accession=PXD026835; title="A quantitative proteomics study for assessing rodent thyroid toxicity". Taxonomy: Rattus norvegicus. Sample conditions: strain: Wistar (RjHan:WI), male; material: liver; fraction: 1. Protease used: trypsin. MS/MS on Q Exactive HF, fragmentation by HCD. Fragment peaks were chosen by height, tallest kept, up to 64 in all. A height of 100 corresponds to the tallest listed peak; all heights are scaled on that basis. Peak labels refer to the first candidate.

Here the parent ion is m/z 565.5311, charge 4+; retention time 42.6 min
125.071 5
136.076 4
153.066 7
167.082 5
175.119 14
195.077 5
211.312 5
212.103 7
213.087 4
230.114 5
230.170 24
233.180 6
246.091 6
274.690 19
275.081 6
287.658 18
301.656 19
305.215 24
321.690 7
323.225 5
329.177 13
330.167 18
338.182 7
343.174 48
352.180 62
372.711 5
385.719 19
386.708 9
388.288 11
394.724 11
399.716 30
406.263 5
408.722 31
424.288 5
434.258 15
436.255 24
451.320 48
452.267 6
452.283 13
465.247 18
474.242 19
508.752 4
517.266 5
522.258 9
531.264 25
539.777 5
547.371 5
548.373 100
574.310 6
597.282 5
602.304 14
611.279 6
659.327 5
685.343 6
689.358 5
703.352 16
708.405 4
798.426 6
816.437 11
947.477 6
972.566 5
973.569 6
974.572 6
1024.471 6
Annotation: 451.320: y1, 548.373: y2, 274.690: y2++, 708.405: y3, 465.247: b1, 602.304: b2, 301.656: b2++, 703.352: b3, 352.180: b3++, 816.437: b4, 408.722: b4++, 947.477: b5, 474.242: b5++, 531.264: b6++, 611.279: b7++, 685.343: b3-H2O, 343.174: b3-H2O++, 798.426: b4-H2O, 399.716: b4-H2O++, 522.258: b6-H2O++, 574.310: a2, 212.103: TQ-H2O internal, 230.114: TQ internal, 246.091: MN internal, 275.081: NC(cam) internal, 305.215: cleaved tag
Call: (tmtpro)-C(cam)HTIMNC(cam)TQTC(cam)PK(tmtpro)
Confidence: very strong, 99%
Other contenders: none close
Modifications: a TMTpro tag on the N-terminus, carbamidomethylation on C1, carbamidomethylation on C7, carbamidomethylation on C11 and a TMTpro tag on K13 | Precursor mass error: +1.2 ppm